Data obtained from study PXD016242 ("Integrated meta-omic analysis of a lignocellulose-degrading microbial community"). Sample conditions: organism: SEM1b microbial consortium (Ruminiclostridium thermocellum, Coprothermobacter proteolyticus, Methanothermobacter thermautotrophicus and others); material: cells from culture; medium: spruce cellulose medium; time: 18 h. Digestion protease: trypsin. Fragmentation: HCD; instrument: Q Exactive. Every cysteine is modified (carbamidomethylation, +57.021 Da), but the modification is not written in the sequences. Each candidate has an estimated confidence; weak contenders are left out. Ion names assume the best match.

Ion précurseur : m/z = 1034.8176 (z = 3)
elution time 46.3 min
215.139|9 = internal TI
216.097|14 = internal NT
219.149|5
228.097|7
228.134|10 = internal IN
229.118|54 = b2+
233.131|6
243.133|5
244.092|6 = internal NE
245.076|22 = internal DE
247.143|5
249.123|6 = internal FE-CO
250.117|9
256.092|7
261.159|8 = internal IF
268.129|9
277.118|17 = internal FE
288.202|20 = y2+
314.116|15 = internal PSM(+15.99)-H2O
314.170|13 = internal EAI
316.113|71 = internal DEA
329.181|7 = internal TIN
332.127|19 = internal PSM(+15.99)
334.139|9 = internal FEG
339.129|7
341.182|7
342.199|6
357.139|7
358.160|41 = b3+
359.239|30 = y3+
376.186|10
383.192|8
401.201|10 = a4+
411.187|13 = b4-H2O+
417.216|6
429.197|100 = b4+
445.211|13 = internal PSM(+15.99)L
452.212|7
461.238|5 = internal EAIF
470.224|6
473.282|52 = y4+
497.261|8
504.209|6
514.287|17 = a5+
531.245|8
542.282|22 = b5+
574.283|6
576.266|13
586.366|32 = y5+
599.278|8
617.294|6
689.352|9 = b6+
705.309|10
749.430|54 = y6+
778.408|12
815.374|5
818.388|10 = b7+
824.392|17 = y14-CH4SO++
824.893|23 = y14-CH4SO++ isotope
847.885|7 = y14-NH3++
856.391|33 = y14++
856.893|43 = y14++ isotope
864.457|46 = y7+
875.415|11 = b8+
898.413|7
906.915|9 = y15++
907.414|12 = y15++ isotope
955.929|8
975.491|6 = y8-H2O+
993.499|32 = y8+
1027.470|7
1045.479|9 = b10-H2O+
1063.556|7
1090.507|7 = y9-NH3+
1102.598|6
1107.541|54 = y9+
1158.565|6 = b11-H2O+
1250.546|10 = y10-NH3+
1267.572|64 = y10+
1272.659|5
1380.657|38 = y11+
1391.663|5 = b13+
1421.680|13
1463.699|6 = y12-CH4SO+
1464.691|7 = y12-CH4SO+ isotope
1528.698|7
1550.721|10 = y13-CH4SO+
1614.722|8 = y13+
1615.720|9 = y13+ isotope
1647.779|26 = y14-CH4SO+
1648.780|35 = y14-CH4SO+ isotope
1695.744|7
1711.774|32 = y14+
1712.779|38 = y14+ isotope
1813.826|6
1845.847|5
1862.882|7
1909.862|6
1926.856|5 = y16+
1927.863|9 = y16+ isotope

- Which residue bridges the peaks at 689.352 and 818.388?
  The match is glutamate (E): gap 129.036, residue mass 129.043.

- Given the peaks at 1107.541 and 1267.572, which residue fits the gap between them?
  Gap: 160.031 | Match: cysteine (C) with carbamidomethylation | Residue mass: 160.031

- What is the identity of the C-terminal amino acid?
  R, arginine.

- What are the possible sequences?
  LDEAIFEGSTINTPSM(+15.99)LCNEDYLNALR (99%)

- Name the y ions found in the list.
  y2, y3, y4, y5, y6, y7, y8, y9, y10, y11, y13, y14, y15 and y16.

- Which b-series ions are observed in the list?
  b2, b3, b4, b5, b6, b7, b8 and b13.